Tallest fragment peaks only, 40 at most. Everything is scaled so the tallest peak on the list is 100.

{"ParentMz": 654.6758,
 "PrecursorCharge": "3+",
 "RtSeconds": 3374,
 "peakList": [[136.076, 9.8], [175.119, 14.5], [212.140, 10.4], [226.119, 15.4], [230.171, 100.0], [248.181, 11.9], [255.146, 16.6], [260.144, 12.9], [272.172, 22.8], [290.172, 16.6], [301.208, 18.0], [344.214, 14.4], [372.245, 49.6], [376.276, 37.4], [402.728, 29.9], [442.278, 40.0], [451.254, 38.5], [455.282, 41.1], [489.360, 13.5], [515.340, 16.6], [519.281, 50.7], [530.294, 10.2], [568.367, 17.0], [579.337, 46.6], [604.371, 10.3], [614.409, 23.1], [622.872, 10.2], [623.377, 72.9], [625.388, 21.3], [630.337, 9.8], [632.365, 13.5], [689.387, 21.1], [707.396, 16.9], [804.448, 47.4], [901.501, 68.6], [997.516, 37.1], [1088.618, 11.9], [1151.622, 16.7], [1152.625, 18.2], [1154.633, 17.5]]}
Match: [+229.1629]-AAM[+15.9949]LGQEDPPQHGLPR
How sure: very high, 99%
Mods: a TMT 6/10/11-plex tag on the N-terminus and oxidation on M3
Formula: C81[13C]4H137N24[15N]O26S
Intensity explained: 71%
Bonds covered: 12 of 15
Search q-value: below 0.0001
Organism: Mus musculus
Order taken from the database: Q6-D8, G13-L14
Peak annotations: 175.119 = y(1), 226.119 = internal PQ, 230.171 = tag ion, 255.146 = y(2)-NH3, 272.172 = y(2), 290.172 = y(5) 2+, 301.208 = b(1), 372.245 = b(2), 402.728 = y(7) 2+, 442.278 = y(4), 451.254 = y(8) 2+, 455.282 = b(3)-CH4SO, 519.281 = b(3), 568.367 = b(4)-CH4SO, 579.337 = y(5), 604.371 = a(4), 625.388 = b(5)-CH4SO, 630.337 = internal PPQHGL, 632.365 = b(4), 689.387 = b(5), 707.396 = y(6), 804.448 = y(7), 901.501 = y(8), 997.516 = b(8)-CH4SO

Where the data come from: Taxonomy: Mus musculus. Sample conditions: material: spinal cord, Triton X-100 insoluble fraction; extract: 0.5% Triton X-100 insoluble fraction. The proteins had been digested by trypsin. Spectra were acquired on Orbitrap Fusion Lumos.